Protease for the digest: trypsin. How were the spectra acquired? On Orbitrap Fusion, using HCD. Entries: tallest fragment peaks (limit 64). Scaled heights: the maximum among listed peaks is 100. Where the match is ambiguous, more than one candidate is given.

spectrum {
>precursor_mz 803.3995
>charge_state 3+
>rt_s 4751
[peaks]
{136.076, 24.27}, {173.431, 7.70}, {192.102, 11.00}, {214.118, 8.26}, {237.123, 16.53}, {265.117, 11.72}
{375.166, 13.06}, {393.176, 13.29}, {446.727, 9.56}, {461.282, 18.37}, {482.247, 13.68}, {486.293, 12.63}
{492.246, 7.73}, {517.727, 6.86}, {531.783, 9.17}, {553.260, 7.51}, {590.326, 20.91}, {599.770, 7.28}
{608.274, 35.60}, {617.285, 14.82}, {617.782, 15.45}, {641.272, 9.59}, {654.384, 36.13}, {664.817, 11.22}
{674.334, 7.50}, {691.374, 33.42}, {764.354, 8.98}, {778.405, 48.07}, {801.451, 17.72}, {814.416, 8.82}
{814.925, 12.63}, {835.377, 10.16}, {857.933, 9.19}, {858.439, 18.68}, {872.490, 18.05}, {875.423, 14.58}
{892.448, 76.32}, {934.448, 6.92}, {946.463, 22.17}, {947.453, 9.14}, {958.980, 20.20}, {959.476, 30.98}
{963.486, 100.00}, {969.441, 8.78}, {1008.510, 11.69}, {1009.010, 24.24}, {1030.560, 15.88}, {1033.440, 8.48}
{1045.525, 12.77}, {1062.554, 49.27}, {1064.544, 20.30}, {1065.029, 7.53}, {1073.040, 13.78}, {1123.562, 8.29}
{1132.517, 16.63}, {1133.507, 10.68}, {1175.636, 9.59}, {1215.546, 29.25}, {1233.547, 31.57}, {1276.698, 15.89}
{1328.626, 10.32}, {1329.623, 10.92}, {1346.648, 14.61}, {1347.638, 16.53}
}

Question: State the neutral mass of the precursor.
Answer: Neutral mass = 3 × (m/z − 1.00728) = 2407.177 Da.

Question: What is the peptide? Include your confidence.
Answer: YTQVW(ox)SHDVTIVANSTEASRK
Confidence: 90%

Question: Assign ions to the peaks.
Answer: y4 461.282, y5 590.326, y6 691.374, y7 778.405, y8 892.448, y8^2 446.727, y9 963.486, y9^2 482.247, y10 1062.554, y10^2 531.783, y11 1175.636, y12 1276.698, y15^2 814.416, y16^2 857.933, y17^2 958.980, y18^2 1008.510, b2 265.117, b3 393.176, b4 492.246, b8 1033.440, b9 1132.517, b10 1233.547, b10^2 617.285, b11 1346.648, y8-NH3 875.423, y9-NH3 946.463, y10-NH3 1045.525, b3-H2O 375.166, b10-H2O 1215.546, b10-H2O^2 608.274, b11-H2O 1328.626, b11-NH3 1329.623, b11-H2O^2 664.817, a2 237.123, Imm-Y 136.076, b10^2 13C 617.782, y16^2 13C 858.439, y17^2 13C 959.476, y18^2 13C 1009.010

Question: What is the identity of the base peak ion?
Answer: The signal at m/z 963.486 corresponds to y9, namely the last 9 residues (ANSTEASRK), charge 1+.

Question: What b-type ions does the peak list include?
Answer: b2, b3, b4, b8, b9, b10 and b11.

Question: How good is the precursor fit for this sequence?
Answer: The calculated m/z comes out at 803.3995, for an error of -0.1 ppm.